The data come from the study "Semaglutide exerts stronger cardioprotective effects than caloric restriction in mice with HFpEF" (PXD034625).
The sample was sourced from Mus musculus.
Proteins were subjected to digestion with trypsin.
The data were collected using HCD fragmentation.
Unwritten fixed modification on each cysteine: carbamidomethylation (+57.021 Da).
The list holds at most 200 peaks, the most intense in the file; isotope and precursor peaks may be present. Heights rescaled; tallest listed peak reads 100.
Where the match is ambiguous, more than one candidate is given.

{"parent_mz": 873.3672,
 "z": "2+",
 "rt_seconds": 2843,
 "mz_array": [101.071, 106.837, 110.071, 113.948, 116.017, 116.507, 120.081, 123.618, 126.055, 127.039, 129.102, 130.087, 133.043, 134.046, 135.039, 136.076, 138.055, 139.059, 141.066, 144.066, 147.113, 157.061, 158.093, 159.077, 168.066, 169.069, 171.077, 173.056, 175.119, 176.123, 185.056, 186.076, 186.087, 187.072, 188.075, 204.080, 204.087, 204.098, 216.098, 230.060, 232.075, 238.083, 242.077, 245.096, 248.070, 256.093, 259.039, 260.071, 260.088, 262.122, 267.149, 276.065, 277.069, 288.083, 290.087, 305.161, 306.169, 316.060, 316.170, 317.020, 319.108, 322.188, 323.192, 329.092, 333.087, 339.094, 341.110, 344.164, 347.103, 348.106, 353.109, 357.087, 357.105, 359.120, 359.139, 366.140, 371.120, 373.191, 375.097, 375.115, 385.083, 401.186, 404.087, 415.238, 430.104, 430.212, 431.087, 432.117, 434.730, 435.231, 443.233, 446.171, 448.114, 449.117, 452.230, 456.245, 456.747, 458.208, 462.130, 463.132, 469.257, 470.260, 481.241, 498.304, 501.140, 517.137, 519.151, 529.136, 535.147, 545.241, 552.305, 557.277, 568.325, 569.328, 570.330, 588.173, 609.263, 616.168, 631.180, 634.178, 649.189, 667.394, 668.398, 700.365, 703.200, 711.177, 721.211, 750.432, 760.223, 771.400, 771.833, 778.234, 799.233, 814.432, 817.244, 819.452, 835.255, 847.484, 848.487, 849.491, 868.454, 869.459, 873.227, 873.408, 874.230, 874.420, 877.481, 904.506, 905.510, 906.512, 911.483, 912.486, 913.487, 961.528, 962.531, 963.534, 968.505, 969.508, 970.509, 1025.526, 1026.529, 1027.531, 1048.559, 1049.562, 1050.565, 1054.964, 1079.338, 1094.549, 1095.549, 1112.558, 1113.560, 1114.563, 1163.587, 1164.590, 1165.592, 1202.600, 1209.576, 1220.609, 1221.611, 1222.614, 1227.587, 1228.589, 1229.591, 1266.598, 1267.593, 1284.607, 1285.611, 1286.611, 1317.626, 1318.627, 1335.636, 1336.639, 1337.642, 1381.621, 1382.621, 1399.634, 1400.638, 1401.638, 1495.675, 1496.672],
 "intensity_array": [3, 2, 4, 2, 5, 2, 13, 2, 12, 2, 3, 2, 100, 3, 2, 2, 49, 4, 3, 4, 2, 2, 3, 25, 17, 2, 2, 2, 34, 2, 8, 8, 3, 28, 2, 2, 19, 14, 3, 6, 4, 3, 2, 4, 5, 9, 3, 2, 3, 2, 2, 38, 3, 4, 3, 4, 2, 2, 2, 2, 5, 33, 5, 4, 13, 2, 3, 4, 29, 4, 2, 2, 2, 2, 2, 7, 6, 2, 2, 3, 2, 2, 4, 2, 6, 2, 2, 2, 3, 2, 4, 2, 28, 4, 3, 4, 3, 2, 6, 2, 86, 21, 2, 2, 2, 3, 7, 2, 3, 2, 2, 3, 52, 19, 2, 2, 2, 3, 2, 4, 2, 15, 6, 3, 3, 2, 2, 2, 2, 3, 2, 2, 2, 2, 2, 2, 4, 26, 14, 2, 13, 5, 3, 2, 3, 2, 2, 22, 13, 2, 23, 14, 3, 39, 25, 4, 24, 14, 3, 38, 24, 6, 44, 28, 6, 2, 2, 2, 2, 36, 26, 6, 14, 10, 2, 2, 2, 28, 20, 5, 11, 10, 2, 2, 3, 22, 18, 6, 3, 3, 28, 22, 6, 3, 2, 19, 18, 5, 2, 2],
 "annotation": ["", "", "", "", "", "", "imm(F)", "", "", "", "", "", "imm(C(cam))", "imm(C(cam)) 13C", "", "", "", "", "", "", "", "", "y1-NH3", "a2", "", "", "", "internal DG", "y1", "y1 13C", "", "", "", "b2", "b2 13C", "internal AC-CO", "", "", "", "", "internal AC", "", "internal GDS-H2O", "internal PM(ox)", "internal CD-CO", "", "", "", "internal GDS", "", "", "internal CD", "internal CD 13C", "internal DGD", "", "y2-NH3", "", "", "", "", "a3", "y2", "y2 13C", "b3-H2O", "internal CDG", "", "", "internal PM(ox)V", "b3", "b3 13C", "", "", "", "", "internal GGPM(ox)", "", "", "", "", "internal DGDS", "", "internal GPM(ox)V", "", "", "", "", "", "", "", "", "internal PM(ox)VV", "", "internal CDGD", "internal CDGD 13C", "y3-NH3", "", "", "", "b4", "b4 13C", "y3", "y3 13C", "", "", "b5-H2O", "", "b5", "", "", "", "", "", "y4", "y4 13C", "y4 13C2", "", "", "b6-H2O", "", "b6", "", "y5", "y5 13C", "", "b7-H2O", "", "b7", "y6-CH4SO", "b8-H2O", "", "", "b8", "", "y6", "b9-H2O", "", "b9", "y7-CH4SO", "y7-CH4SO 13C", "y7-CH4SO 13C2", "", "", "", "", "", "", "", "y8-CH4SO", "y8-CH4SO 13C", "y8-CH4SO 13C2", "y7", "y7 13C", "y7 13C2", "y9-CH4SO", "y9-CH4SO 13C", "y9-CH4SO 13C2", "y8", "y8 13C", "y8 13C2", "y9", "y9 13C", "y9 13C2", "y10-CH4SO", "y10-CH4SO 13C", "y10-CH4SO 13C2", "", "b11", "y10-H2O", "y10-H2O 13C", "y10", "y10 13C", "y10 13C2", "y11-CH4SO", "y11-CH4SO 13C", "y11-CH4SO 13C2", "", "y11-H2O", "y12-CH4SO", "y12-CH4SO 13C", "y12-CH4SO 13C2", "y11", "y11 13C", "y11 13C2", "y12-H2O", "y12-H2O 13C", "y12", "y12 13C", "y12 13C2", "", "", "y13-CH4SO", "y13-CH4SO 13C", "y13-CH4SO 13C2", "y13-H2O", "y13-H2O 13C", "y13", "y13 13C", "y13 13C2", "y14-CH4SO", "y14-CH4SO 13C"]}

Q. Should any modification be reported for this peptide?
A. Yes, as follows: oxidation on M11.

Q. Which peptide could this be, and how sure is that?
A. DACDGDSGGPM(ox)VVFFR
Confidence: very strong, 99%

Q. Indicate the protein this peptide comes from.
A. Vitamin K-dependent protein C (Proc, P33587), residues 395 to 410.

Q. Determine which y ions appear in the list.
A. y1, y2, y3, y4, y5, y6, y7, y8, y9, y10, y11, y12 and y13.